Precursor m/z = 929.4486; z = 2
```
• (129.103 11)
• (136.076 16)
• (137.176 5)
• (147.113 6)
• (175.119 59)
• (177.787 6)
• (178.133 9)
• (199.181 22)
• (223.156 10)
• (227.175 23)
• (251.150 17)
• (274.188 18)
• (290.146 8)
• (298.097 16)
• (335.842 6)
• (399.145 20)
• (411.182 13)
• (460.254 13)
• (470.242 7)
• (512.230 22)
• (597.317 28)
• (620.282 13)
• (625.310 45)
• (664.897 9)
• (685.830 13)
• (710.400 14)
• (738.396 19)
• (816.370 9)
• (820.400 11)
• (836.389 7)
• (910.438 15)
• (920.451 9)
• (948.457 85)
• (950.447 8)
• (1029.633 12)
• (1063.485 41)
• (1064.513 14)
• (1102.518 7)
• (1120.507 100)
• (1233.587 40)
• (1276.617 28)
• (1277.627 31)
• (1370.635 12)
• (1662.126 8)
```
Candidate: IITC[Carbamidomethyl]HLGN[Deamidated]GASIC[Carbamidomethyl]AVDR (0.99)
Mods: carbamidomethylation on C4, deamidation on N8 and carbamidomethylation on C13; Elemental formula: C76H128N24O26S2; Calculated monoisotopic mass: 1856.8873 Da; Error: -2.5 ppm; Matched intensity: 78%; Cleavages seen: 11 of 16; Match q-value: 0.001; Observed mass: 1856.883 Da; Order not shown by the fragments: T3-C4, G9-A10, S11-I12, A14-V15
Peak assignments: 175.119: y1; 199.181: a2; 223.156: internal HL-CO; 227.175: b2; 251.150: internal HL; 290.146: y2; 298.097: internal C[Carbamidomethyl]H; 399.145: internal TC[Carbamidomethyl]H; 411.182: internal C[Carbamidomethyl]HL; 460.254: y4; 470.242: b4-H2O; 512.230: internal ITC[Carbamidomethyl]H; 597.317: a5; 620.282: y5; 625.310: b5; 685.830: y13(2+); 710.400: a6; 738.396: b6; 816.370: y15(2+); 820.400: y7; 910.438: b8; 920.451: prec-H2O(2+); 948.457: y9; 950.447: b9-NH3; 1063.485: y10; 1120.507: y11; 1233.587: y12; 1370.635: y13

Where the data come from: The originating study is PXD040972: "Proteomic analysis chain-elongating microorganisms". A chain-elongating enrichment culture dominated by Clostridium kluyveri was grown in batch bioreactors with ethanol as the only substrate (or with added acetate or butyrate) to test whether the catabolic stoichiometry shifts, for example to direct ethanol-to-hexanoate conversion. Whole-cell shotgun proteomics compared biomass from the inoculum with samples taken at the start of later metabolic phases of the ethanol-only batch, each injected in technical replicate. Cell pellets lysed by bead beating in TEAB/NaDOC/B-PER, TCA precipitation, reduction, alkylation, trypsin digestion, HLB SPE; nanoLC C18 (EASY-nLC 1200) with Q Exactive Plus Orbitrap, DDA top 10, label-free quantification. Experimental condition: organism: Clostridium kluyveri-dominated enrichment culture; material: cell pellet; medium: mineral medium. Enzyme used for proteolysis: trypsin. The method of fragmentation was HCD.